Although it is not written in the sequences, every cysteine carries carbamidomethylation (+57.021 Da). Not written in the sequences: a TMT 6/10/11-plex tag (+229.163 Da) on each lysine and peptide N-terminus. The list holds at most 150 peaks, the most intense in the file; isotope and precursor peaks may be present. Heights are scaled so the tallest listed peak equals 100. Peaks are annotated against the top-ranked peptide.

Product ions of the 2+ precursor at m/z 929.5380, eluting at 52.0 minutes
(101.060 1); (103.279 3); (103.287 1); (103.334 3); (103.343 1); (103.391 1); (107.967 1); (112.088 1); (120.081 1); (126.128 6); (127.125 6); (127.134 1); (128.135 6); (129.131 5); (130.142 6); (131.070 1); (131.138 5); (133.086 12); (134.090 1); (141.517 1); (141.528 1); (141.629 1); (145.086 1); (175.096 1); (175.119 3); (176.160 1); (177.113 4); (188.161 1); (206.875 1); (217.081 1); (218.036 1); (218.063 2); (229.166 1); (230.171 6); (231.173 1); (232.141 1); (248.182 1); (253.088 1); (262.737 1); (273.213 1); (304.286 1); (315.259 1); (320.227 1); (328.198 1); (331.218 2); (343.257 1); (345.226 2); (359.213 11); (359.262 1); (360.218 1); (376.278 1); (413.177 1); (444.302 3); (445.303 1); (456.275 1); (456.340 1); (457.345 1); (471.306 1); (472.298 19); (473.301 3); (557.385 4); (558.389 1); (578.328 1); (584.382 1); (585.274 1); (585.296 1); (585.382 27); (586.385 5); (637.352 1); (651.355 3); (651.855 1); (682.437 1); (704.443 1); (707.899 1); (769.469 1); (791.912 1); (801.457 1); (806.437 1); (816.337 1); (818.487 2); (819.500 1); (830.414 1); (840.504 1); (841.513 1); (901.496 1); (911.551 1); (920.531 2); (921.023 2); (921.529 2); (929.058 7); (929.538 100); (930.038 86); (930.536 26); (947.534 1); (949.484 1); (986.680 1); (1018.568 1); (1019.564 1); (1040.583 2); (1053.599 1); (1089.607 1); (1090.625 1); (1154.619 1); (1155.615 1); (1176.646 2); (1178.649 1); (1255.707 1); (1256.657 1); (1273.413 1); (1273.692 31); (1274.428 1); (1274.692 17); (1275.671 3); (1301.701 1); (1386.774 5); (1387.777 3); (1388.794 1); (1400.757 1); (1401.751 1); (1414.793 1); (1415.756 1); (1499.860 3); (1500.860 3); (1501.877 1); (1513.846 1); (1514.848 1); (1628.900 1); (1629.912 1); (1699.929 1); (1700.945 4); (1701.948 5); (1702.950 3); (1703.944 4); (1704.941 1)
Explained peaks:
m/z 175.119: y1+ +R
m/z 232.141: y2+ +G
m/z 345.226: y3+ +L
m/z 557.385: y5+ +LV
m/z 704.443: y6+ +F
m/z 818.487: y7+ +N
m/z 947.534: y8+ +E
m/z 1018.568: y9+ +A
m/z 1089.607: y10+ +A
m/z 1176.646: y11+ +S
m/z 1273.692: y12+ +P
m/z 637.352: y12++
m/z 1386.774: y13+ +L
m/z 1499.860: y14+ +L
m/z 359.213: b1+ +E
m/z 472.298: b2+ +L
m/z 585.382: b3+ +L
m/z 682.437: b4+ +P
m/z 769.469: b5+ +S
m/z 840.504: b6+ +A
m/z 911.551: b7+ +A
m/z 1040.583: b8+ +E
m/z 1154.619: b9+ +N
m/z 1301.701: b10+ +F
m/z 1414.793: b11+ +L
m/z 1513.846: b12+ +V
m/z 328.198: y3-NH3+
m/z 801.457: y7-NH3+
m/z 1256.657: y12-NH3+
m/z 331.218: a1+
m/z 920.531: parent-H2O++
m/z 929.538: parent++
m/z 112.088: immonium R-NH3
m/z 120.081: immonium F
m/z 230.171: intact tag
m/z 126.128: reporter ion
m/z 127.125: reporter ion
m/z 127.134: reporter ion
m/z 128.135: reporter ion
m/z 129.131: reporter ion
m/z 130.142: reporter ion
m/z 131.138: reporter ion
m/z 231.173: intact tag isotope
m/z 360.218: b1+ isotope
m/z 473.301: b2+ isotope
m/z 558.389: y5+ isotope
m/z 586.385: b3+ isotope
m/z 841.513: b6+ isotope
m/z 930.038: parent++ isotope
m/z 930.536: parent++ 2nd isotope
m/z 1019.564: y9+ isotope
m/z 1155.615: b9+ isotope
m/z 1274.692: y12+ isotope
m/z 1387.777: y13+ isotope
m/z 1500.860: y14+ isotope
m/z 1514.848: b12+ isotope
Proposed peptides:
1. ELLPSAAENFLVLGR | very strong, 99%
Intensity explained: 80%
Backbone bonds with an ion: 14 of 14
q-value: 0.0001
Precursor neutral mass: 1857.061 Da
Residues the ladder does not order: none

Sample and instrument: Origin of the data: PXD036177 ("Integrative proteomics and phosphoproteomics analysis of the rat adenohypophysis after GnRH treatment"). Sample origin: Rattus norvegicus. The sample: material: adenohypophysis; multiplexed conditions: negative control and GnRH (gonadorelin) treated. Digestion was done with trypsin. Instrument used: Q Exactive HF. Fragmentation used: HCD.